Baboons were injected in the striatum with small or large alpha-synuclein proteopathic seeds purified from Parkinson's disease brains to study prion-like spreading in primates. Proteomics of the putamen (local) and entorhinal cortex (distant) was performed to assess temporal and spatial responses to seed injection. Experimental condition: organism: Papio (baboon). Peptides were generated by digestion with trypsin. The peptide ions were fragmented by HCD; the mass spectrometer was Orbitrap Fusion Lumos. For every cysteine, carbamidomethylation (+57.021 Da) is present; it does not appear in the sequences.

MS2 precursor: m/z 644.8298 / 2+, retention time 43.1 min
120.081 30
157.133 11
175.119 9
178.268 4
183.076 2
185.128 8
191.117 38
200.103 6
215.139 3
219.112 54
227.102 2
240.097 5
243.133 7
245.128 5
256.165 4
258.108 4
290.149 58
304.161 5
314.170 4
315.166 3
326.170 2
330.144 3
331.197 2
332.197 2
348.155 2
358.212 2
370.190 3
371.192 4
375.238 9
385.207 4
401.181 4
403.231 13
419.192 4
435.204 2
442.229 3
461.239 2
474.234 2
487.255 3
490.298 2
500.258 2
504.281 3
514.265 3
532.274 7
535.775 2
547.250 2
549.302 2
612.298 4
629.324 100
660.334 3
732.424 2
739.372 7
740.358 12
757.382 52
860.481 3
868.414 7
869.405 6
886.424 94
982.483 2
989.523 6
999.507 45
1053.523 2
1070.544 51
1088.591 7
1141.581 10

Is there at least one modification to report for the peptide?
No, nothing to report.

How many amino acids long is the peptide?
Peptide length = 11 residues.

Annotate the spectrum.
120.08: imm(F) | 157.13: internal-AL-CO | 175.12: y(1) | 185.13: internal-AL | 191.12: a(2) | 215.14: internal-LE-CO | 219.11: b(2) | 227.10: internal-PE | 240.10: internal-EQ-H2O | 243.13: internal-LE | 256.17: internal-AAL | 258.11: internal-EQ | 290.15: b(3) | 304.16: y(2) | 314.17: internal-ALE | 315.17: y(5)++ | 326.17: internal-PEV | 370.19: y(6)-H2O++ | 371.19: internal-LEQ | 375.24: a(4) | 385.21: internal-AALE | 403.23: b(4) | 435.20: y(7)-NH3++ | 442.23: internal-ALEQ | 500.26: y(8)++ | 504.28: a(5) | 514.27: b(5)-H2O | 532.27: b(5) | 535.78: y(9)++ | 612.30: y(5)-NH3 | 629.32: y(5) | 660.33: b(6) | 739.37: b(7)-H2O | 740.36: b(7)-NH3 | 757.38: b(7) | 868.41: b(8)-H2O | 869.41: b(8)-NH3 | 886.42: b(8) | 982.48: y(8)-NH3 | 999.51: y(8) | 1053.52: y(9)-NH3 | 1070.54: y(9) | 1141.58: y(10)

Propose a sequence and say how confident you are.
FAALEQPEVER [confident, 99%]

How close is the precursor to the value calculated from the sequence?
A theoretical m/z of 644.8302 puts the error at -0.7 ppm.